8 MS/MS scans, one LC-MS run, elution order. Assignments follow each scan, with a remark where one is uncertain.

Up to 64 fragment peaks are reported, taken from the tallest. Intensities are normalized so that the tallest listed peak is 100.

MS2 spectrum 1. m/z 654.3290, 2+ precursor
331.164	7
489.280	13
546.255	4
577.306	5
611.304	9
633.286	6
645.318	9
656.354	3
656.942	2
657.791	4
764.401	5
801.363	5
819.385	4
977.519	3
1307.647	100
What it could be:
1) SKN(deam)GSASVSSVQR - 60%
Fragment annotation:
331.164	7	b3
489.280	13	y4
546.255	4	b6
577.306	5	n/a
611.304	9	n/a
633.286	6	b7
645.318	9	prec-18(2+)
656.354	3	n/a
656.942	2	n/a
657.791	4	n/a
764.401	5	n/a
801.363	5	b9-18
819.385	4	b9
977.519	3	y10
1307.647	100	n/a

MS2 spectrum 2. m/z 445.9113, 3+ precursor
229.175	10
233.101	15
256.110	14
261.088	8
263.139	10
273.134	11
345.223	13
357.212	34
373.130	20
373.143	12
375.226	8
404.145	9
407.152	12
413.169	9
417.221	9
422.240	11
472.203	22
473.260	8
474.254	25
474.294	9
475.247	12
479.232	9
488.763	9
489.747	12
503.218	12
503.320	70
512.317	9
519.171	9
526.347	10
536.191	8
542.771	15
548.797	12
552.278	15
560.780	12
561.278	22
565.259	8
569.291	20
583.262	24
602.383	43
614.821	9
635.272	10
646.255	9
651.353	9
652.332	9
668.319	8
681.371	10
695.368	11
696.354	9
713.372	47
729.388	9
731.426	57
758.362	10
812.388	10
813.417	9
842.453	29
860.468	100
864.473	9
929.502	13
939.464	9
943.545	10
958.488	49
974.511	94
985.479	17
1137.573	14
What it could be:
1) VVYNEEVKIDK - 99%
Formula: C60H98N14O20
Order taken from the database: I9-K11
Fragment annotation:
229.175	10	n/a
233.101	15	n/a
256.110	14	n/a
261.088	8	n/a
263.139	10	internal-VY
273.134	11	n/a
345.223	13	n/a
357.212	34	y3-18
373.130	20	n/a
373.143	12	n/a
375.226	8	y3
404.145	9	n/a
407.152	12	internal-YNE
413.169	9	n/a
417.221	9	n/a
422.240	11	n/a
472.203	22	internal-NEEV
473.260	8	n/a
474.254	25	n/a
474.294	9	n/a
475.247	12	n/a
479.232	9	n/a
488.763	9	n/a
489.747	12	n/a
503.218	12	n/a
503.320	70	y4
512.317	9	n/a
519.171	9	n/a
526.347	10	n/a
536.191	8	n/a
542.771	15	n/a
548.797	12	n/a
552.278	15	n/a
560.780	12	y9-17(2+)
561.278	22	n/a
565.259	8	n/a
569.291	20	y9(2+)
583.262	24	n/a
602.383	43	y5
614.821	9	n/a
635.272	10	n/a
646.255	9	n/a
651.353	9	n/a
652.332	9	n/a
668.319	8	n/a
681.371	10	n/a
695.368	11	n/a
696.354	9	n/a
713.372	47	n/a
729.388	9	n/a
731.426	57	y6
758.362	10	n/a
812.388	10	n/a
813.417	9	n/a
842.453	29	y7-18
860.468	100	y7
864.473	9	n/a
929.502	13	n/a
939.464	9	n/a
943.545	10	n/a
958.488	49	n/a
974.511	94	y8
985.479	17	n/a
1137.573	14	y9

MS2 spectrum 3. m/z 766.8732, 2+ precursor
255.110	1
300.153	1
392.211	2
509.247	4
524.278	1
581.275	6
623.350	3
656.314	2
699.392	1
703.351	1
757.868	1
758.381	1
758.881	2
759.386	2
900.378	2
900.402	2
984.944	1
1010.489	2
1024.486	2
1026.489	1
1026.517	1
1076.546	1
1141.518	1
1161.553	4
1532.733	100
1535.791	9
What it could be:
1) GASGVHFEDQLSSAK - 90%
Formula: C65H101N19O24
Order taken from the database: G1-V5, E8-D9, Q10-L11, S12-K15
Fragment annotation:
255.110	1	b4-18
300.153	1	n/a
392.211	2	y4
509.247	4	b6
524.278	1	n/a
581.275	6	y10(2+)
623.350	3	n/a
656.314	2	b7
699.392	1	n/a
703.351	1	n/a
757.868	1	n/a
758.381	1	n/a
758.881	2	n/a
759.386	2	n/a
900.378	2	b9
900.402	2	n/a
984.944	1	n/a
1010.489	2	n/a
1024.486	2	y9
1026.489	1	n/a
1026.517	1	n/a
1076.546	1	n/a
1141.518	1	b11
1161.553	4	y10
1532.733	100	n/a
1535.791	9	n/a

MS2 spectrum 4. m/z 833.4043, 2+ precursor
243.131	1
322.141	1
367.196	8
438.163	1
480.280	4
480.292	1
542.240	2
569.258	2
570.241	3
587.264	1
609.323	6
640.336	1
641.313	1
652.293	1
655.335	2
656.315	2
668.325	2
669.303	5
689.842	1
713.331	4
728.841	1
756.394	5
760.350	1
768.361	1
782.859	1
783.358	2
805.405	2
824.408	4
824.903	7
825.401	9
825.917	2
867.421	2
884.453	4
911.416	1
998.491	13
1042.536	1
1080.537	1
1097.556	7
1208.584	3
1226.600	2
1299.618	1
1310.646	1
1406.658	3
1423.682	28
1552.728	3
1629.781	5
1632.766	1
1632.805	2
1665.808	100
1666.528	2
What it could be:
1) LENT(-h2o)EVNQFELGYK - 85%
2) LENTE(-h2o)VNQFELGYK - 5%
Formula: C75H112N18O25
Order taken from the database: G12-K14
Fragment annotation (first sequence):
243.131	1	b2
322.141	1	n/a
367.196	8	y3
438.163	1	n/a
480.280	4	y4
480.292	1	n/a
542.240	2	n/a
569.258	2	b5
570.241	3	n/a
587.264	1	n/a
609.323	6	y5
640.336	1	n/a
641.313	1	n/a
652.293	1	n/a
655.335	2	y11(2+)
656.315	2	n/a
668.325	2	b6
669.303	5	n/a
689.842	1	n/a
713.331	4	n/a
728.841	1	n/a
756.394	5	y6
760.350	1	n/a
768.361	1	y13-17(2+)
782.859	1	n/a
783.358	2	n/a
805.405	2	n/a
824.408	4	prec-18(2+)
824.903	7	prec-17(2+)
825.401	9	prec-17(2+) 13C
825.917	2	n/a
867.421	2	y7-17
884.453	4	y7
911.416	1	n/a
998.491	13	y8
1042.536	1	n/a
1080.537	1	y9-17
1097.556	7	y9
1208.584	3	y10-18
1226.600	2	y10
1299.618	1	b11
1310.646	1	n/a
1406.658	3	y12-17
1423.682	28	y12
1552.728	3	y13
1629.781	5	n/a
1632.766	1	n/a
1632.805	2	n/a
1665.808	100	prec
1666.528	2	n/a

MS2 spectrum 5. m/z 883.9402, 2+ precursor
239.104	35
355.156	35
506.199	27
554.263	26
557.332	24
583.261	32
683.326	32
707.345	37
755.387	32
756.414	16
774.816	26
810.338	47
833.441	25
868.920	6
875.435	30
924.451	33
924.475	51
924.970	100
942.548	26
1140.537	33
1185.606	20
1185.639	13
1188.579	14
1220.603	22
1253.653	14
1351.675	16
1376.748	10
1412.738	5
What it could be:
1) AGEPVEDELAQAPALQ(deam)K - 30%
Fragment annotation:
239.104	35	n/a
355.156	35	b4
506.199	27	n/a
554.263	26	n/a
557.332	24	y5
583.261	32	b6
683.326	32	n/a
707.345	37	n/a
755.387	32	y14(2+)
756.414	16	y7
774.816	26	n/a
810.338	47	n/a
833.441	25	n/a
868.920	6	n/a
875.435	30	prec-17(2+)
924.451	33	n/a
924.475	51	n/a
924.970	100	n/a
942.548	26	n/a
1140.537	33	n/a
1185.606	20	n/a
1185.639	13	n/a
1188.579	14	n/a
1220.603	22	n/a
1253.653	14	n/a
1351.675	16	n/a
1376.748	10	n/a
1412.738	5	y13

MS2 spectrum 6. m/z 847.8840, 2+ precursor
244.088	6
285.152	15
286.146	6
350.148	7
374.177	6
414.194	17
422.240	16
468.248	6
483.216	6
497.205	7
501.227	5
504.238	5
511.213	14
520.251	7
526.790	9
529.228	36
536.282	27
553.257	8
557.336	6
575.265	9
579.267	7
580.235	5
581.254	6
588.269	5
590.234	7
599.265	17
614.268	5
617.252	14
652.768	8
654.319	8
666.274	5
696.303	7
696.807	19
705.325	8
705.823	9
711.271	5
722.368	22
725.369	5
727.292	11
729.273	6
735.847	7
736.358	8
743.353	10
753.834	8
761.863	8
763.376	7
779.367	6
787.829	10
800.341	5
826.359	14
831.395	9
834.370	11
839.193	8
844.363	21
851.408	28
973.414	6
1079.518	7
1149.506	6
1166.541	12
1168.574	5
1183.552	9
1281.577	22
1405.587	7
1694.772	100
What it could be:
1) N(deam)GLQDSEVEWNFQK - 99%
Formula: C74H107N19O27
Order taken from the database: N1-G2, E7-V8, F12-K14
Fragment annotation:
244.088	6	n/a
285.152	15	n/a
286.146	6	n/a
350.148	7	n/a
374.177	6	n/a
414.194	17	b4
422.240	16	y3
468.248	6	n/a
483.216	6	n/a
497.205	7	n/a
501.227	5	a5
504.238	5	n/a
511.213	14	b5-18
520.251	7	n/a
526.790	9	n/a
529.228	36	b5
536.282	27	y4
553.257	8	n/a
557.336	6	n/a
575.265	9	y9-17(2+)
579.267	7	n/a
580.235	5	n/a
581.254	6	n/a
588.269	5	n/a
590.234	7	n/a
599.265	17	n/a
614.268	5	n/a
617.252	14	n/a
652.768	8	n/a
654.319	8	n/a
666.274	5	n/a
696.303	7	y11-18(2+)
696.807	19	y11-17(2+)
705.325	8	y11(2+)
705.823	9	y11(2+) 13C
711.271	5	n/a
722.368	22	y5
725.369	5	n/a
727.292	11	b7-18
729.273	6	n/a
735.847	7	n/a
736.358	8	n/a
743.353	10	n/a
753.834	8	n/a
761.863	8	y12(2+)
763.376	7	n/a
779.367	6	n/a
787.829	10	n/a
800.341	5	n/a
826.359	14	b8-18
831.395	9	n/a
834.370	11	y6-17
839.193	8	n/a
844.363	21	b8
851.408	28	y6
973.414	6	b9
1079.518	7	y8
1149.506	6	y9-17
1166.541	12	y9
1168.574	5	n/a
1183.552	9	n/a
1281.577	22	y10
1405.587	7	n/a
1694.772	100	prec

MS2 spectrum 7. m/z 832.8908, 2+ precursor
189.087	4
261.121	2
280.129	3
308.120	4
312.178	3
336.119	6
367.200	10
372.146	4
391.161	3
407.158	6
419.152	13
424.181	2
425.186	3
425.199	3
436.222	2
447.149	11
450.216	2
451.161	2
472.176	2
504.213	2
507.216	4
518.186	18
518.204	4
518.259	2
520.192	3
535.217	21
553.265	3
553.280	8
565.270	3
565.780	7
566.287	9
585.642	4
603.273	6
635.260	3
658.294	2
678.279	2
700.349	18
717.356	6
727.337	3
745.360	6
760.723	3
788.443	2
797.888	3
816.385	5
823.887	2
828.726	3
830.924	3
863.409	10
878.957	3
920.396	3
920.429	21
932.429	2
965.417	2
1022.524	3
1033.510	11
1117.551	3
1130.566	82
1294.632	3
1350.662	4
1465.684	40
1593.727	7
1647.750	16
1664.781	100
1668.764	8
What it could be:
1) AQN(deam)GYPLGYFWGYK - 98%
Formula: C82H105N17O21
Order taken from the database: G12-K14
Fragment annotation:
189.087	4	n/a
261.121	2	internal-YP
280.129	3	n/a
308.120	4	n/a
312.178	3	n/a
336.119	6	internal-N(deam)GY
367.200	10	y3
372.146	4	b4
391.161	3	n/a
407.158	6	n/a
419.152	13	n/a
424.181	2	n/a
425.186	3	n/a
425.199	3	n/a
436.222	2	n/a
447.149	11	n/a
450.216	2	n/a
451.161	2	n/a
472.176	2	n/a
504.213	2	n/a
507.216	4	n/a
518.186	18	b5-17
518.204	4	n/a
518.259	2	n/a
520.192	3	n/a
535.217	21	b5
553.265	3	n/a
553.280	8	y4
565.270	3	n/a
565.780	7	y9(2+)
566.287	9	y9(2+) 13C
585.642	4	n/a
603.273	6	n/a
635.260	3	n/a
658.294	2	n/a
678.279	2	n/a
700.349	18	y5
717.356	6	a7
727.337	3	b7-18
745.360	6	b7
760.723	3	n/a
788.443	2	n/a
797.888	3	n/a
816.385	5	n/a
823.887	2	prec-18(2+)
828.726	3	n/a
830.924	3	n/a
863.409	10	y6
878.957	3	n/a
920.396	3	n/a
920.429	21	y7
932.429	2	n/a
965.417	2	b9
1022.524	3	n/a
1033.510	11	y8
1117.551	3	n/a
1130.566	82	y9
1294.632	3	n/a
1350.662	4	y11
1465.684	40	y12
1593.727	7	y13
1647.750	16	n/a
1664.781	100	prec
1668.764	8	n/a

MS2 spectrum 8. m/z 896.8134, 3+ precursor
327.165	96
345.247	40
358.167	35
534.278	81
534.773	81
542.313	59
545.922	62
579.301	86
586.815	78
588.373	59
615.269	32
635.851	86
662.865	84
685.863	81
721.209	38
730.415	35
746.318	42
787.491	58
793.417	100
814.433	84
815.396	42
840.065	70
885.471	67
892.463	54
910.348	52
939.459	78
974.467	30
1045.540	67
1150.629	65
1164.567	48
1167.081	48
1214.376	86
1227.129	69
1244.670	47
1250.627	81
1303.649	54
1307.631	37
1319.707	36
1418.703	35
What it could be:
1) STAISKKAMALNNSIPNEFNQPAIK via the M+1 peak - 35%
Fragment annotation:
327.165	96	n/a
345.247	40	n/a
358.167	35	n/a
534.278	81	n/a
534.773	81	n/a
542.313	59	n/a
545.922	62	n/a
579.301	86	y10(2+)
586.815	78	n/a
588.373	59	n/a
615.269	32	n/a
635.851	86	y11(2+)
662.865	84	n/a
685.863	81	n/a
721.209	38	n/a
730.415	35	n/a
746.318	42	n/a
787.491	58	n/a
793.417	100	y14(2+)
814.433	84	b16(2+)
815.396	42	n/a
840.065	70	n/a
885.471	67	y16(2+)
892.463	54	n/a
910.348	52	n/a
939.459	78	n/a
974.467	30	n/a
1045.540	67	n/a
1150.629	65	n/a
1164.567	48	n/a
1167.081	48	n/a
1214.376	86	n/a
1227.129	69	n/a
1244.670	47	n/a
1250.627	81	n/a
1303.649	54	n/a
1307.631	37	n/a
1319.707	36	n/a
1418.703	35	n/a

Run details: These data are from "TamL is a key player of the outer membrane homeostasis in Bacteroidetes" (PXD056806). The sample analysed here came from Flavobacterium johnsoniae. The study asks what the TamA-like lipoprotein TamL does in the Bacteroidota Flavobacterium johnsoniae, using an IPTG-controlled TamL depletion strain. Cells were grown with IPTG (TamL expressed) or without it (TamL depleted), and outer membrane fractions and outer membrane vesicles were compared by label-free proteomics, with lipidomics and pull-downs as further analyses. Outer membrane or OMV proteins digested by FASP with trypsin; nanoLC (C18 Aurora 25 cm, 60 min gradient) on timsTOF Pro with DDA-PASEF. Experimental condition: medium: CYE medium. Protease for the digest: trypsin. Spectra were acquired on timsTOF Pro.